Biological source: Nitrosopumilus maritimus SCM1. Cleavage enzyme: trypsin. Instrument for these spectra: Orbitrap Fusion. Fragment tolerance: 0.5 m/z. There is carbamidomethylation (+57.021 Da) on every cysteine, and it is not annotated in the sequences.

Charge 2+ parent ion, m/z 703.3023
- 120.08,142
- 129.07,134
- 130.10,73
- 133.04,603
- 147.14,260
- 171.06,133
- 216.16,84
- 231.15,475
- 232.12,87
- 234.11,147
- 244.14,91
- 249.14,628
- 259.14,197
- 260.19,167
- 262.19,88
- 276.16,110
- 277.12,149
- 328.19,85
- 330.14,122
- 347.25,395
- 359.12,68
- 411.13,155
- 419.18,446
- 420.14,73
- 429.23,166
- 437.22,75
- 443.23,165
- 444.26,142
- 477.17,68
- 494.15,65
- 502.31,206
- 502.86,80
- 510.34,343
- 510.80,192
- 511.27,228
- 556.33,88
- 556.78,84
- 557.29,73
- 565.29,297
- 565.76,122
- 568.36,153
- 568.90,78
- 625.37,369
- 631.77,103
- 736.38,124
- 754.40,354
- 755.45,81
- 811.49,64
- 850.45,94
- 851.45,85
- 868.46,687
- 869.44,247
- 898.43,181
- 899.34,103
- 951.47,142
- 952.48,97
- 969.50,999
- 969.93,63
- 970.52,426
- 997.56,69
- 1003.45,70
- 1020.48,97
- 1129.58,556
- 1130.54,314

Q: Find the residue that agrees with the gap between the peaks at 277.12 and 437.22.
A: A residue mass of 160.03, that of cysteine (C) with carbamidomethylation, matches the observed gap of 160.10.

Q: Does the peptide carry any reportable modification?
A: No, none to report.

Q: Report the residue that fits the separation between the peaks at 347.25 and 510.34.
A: The residue matching the gap of 163.09 is tyrosine (Y), residue mass 163.06.

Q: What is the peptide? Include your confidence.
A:
#1 EFCTNEDYSLK - 99%

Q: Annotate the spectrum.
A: 147.14 [y(1)]; 260.19 [y(2)]; 347.25 [y(3)]; 510.34 [y(4)]; 625.37 [y(5)]; 754.40 [y(6)]; 868.46 [y(7)]; 969.50 [y(8)]; 1129.58 [y(9)]; 565.29 [y(9)²⁺]; 277.12 [b(2)]; 437.22 [b(3)]; 129.07 [y(1)-H2O]; 736.38 [y(6)-H2O]; 850.45 [y(7)-H2O]; 951.47 [y(8)-H2O]; 259.14 [b(2)-H2O]; 419.18 [b(3)-H2O]; 249.14 [a(2)]; 120.08 [F immonium]; 755.45 [y(6) iso1]; 869.44 [y(7) iso1]; 1130.54 [y(9) iso1]